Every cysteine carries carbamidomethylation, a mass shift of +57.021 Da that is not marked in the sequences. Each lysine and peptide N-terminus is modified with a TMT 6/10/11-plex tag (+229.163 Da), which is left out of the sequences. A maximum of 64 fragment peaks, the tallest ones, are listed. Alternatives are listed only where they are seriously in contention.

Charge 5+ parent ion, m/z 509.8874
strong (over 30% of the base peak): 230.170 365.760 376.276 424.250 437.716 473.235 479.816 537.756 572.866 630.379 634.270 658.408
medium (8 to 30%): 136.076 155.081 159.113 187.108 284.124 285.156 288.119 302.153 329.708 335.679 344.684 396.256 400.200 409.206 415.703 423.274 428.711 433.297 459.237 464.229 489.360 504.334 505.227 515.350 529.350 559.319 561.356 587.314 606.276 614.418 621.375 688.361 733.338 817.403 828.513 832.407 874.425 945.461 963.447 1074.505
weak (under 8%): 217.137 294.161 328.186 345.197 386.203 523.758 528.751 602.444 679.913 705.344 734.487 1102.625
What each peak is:
| m/z | ion |
|---|---|
| 376.276 | y1 +K |
| 365.760 | y4(2+) +VVR |
| 423.274 | y5(2+) +D |
| 479.816 | y6(2+) +L |
| 529.350 | y7(2+) +V |
| 572.866 | y8(2+) +S |
| 630.379 | y9(2+) +D |
| 679.913 | y10(2+) +V |
| 424.250 | b2 +GH |
| 587.314 | b3 +Y |
| 294.161 | b3(2+) |
| 688.361 | b4 +T |
| 344.684 | b4(2+) |
| 817.403 | b5 +E |
| 409.206 | b5(2+) |
| 874.425 | b6 +G |
| 437.716 | b6(2+) |
| 945.461 | b7 +A |
| 473.235 | b7(2+) |
| 1074.505 | b8 +E |
| 537.756 | b8(2+) |
| 515.350 | y2-17 |
| 614.418 | y3-17 |
| 828.513 | y5-17 |
| 621.375 | y9-18(2+) |
| 285.156 | b3-18(2+) |
| 335.679 | b4-18(2+) |
| 400.200 | b5-18(2+) |
| 428.711 | b6-18(2+) |
| 464.229 | b7-18(2+) |
| 528.751 | b8-18(2+) |
| 396.256 | a2 |
| 559.319 | a3 |
| 159.113 | internal SV-28 |
| 187.108 | internal SV |
| 288.119 | internal TEG |
| 328.186 | internal LVD |
| 136.076 | immonium Y |
| 230.170 | cleaved tag |
What it could be:
* GHYTEGAELVDSVLDVVRK 99%
Modified residues: only the fixed ones; Elemental formula: C107[13C]8H187N27[15N]2O35; Calculated monoisotopic mass: 2544.3953 Da; Precursor mass error: +2.1 ppm; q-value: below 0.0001; Precursor neutral mass: 2544.401 Da

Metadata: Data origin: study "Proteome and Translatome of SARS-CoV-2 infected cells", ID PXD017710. Source species: Homo sapiens. Experimental condition: run type: fraction series; material: cells; fraction: 6. The digesting enzyme was trypsin. Note that the data were acquired on Q Exactive HF with HCD fragmentation.